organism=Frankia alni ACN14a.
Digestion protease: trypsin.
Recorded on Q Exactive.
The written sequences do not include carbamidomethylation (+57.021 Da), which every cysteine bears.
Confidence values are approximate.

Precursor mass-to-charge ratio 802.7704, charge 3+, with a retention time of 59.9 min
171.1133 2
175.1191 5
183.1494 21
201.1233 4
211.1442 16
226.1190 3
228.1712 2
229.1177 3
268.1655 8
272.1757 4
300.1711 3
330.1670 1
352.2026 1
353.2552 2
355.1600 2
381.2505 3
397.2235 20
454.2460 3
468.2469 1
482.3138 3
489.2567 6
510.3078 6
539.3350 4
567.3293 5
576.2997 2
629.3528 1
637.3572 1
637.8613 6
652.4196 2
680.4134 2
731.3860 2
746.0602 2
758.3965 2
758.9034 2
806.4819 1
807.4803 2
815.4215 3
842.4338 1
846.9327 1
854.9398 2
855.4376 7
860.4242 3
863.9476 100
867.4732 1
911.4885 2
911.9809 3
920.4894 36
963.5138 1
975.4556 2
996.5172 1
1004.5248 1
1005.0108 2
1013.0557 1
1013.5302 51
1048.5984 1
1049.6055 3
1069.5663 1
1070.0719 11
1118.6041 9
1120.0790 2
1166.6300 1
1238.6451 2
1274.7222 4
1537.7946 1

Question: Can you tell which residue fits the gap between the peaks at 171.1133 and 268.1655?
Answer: That is a gap of 97.0522, so it matches proline (P) (residue mass 97.0528).

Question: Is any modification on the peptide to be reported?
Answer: No modification to report.

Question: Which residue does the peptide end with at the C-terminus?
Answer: It is arginine (R).

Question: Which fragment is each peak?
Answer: 175.1191 [y1+ +R], 489.2567 [y4+ +GWA], 731.3860 [y6+ +LE], 860.4242 [y7+ +E], 975.4556 [y8+ +D], 758.3965 [y13++], 815.4215 [y14++ +N], 863.9476 [y15++ +P], 920.4894 [y16++ +L], 1013.5302 [y17++ +W], 1070.0719 [y18++ +L], 1118.6041 [y19++ +P], 171.1133 [b2+ +GL], 268.1655 [b3+ +P], 381.2505 [b4+ +L], 567.3293 [b5+ +W], 680.4134 [b6+ +L], 854.9398 [y15-H2O++], 855.4376 [y15-NH3++], 911.4885 [y16-H2O++], 911.9809 [y16-NH3++], 1004.5248 [y17-H2O++], 1005.0108 [y17-NH3++], 1166.6300 [y20-NH3++], 353.2552 [a4+], 539.3350 [a5+], 652.4196 [a6+], 183.1494 [LP-CO internal], 211.1442 [LP internal], 272.1757 [LW-CO internal], 300.1711 [LW internal], 397.2235 [PLW internal], 510.3078 [LPLW internal], 758.9034 [y13++ 13C]

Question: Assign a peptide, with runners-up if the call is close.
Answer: GLPLWLPNGTIIRDELEGWAR (very strong, 99%)